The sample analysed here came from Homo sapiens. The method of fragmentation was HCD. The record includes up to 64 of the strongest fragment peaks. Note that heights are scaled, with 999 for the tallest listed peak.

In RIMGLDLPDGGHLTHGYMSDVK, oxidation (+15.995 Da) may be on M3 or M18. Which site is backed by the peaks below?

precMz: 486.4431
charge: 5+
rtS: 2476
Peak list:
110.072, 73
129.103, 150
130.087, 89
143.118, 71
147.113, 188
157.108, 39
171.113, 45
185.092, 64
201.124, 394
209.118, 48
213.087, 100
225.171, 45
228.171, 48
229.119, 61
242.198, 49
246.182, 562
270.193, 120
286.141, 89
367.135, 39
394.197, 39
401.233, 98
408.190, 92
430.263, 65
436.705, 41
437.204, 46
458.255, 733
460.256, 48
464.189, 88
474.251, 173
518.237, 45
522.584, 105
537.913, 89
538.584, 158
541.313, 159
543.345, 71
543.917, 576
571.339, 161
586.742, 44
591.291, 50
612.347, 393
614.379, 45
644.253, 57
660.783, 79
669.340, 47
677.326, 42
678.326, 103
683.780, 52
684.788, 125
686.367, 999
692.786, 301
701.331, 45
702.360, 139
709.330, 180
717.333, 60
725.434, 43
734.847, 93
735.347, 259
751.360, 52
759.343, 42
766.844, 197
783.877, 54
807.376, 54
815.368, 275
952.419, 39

M18 accounts for b4 at 458.255, y15+++ at 543.917 and b6 at 686.367, which M3 cannot do. RIMGLDLPDGGHLTHGYM[Oxidation]SDVK, with M18 as the site.

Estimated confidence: 99%
Ion assignments: 110.07 (imm. H), 129.10 (y1-H2O), 130.09 (y1-NH3), 143.12 (int GL-CO), 147.11 (y1), 171.11 (int GL), 185.09 (int PD-CO), 201.12 (b3++), 213.09 (int PD), 228.17 (y2-H2O), 229.12 (int LD), 242.20 (a2), 246.18 (y2), 270.19 (b2), 286.14 (int GLD), 367.14 (int DGGH), 401.23 (b3), 408.19 (y7++), 430.26 (a4), 458.26 (b4), 464.19 (int PDGGH), 518.24 (y9-H2O++), 543.35 (a5), 543.92 (y15+++), 571.34 (b5), 669.34 (b6-NH3), 686.37 (b6), 709.33 (y13++), 734.85 (y14-CH4SO++), 751.36 (y7-CH4SO), 766.84 (y14++), 815.37 (y7), 952.42 (y8)